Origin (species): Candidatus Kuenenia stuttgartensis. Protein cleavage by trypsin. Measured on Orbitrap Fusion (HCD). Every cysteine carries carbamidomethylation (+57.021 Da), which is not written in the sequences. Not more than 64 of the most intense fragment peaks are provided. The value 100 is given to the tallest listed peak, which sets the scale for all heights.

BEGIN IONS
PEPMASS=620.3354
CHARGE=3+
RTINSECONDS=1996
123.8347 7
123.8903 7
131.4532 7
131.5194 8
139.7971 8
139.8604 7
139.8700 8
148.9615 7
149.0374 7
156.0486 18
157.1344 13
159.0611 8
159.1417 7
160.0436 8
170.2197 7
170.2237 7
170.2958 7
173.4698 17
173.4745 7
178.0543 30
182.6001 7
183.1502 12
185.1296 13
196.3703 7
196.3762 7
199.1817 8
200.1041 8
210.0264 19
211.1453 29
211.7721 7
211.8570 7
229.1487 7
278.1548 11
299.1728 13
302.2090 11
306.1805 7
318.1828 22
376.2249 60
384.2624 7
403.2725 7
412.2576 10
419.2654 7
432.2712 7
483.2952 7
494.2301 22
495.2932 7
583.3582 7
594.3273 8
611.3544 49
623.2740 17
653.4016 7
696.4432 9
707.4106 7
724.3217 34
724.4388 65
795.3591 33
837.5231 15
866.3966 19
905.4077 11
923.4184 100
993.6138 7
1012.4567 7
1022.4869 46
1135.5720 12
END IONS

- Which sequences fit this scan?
  LAGGIAQILVGAATESEMK (confidence 99%)

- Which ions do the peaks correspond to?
  y9 = 923.4184; b8 = 724.4388; b7 = 611.3544; y10 = 1022.4869; y6 = 724.3217; y7 = 795.3591; y4 = 494.2301; y8 = 866.3966; y5 = 623.2740; b9 = 837.5231; b4 = 299.1728; a2 = 157.1344; b2 = 185.1296; y11 = 1135.5720; y9-H2O = 905.4077; y2 = 278.1548; b5 = 412.2576; a8 = 696.4432; b7-NH3 = 594.3273; int(AQ) = 200.1041; a5 = 384.2624; b6 = 483.2952; a7 = 583.3582; b11 = 993.6138; b8-NH3 = 707.4106

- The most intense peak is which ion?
  The peak at m/z 923.4184 belongs to y9, i.e. the last 9 residues (GAATESEMK), charge 1+.

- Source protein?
  Chaperonin GroEL (groEL_3, A0A2C9CFG1, Kuenenia stuttgartiensis), residues 371 to 389 (other genes whose proteins hold it: 1).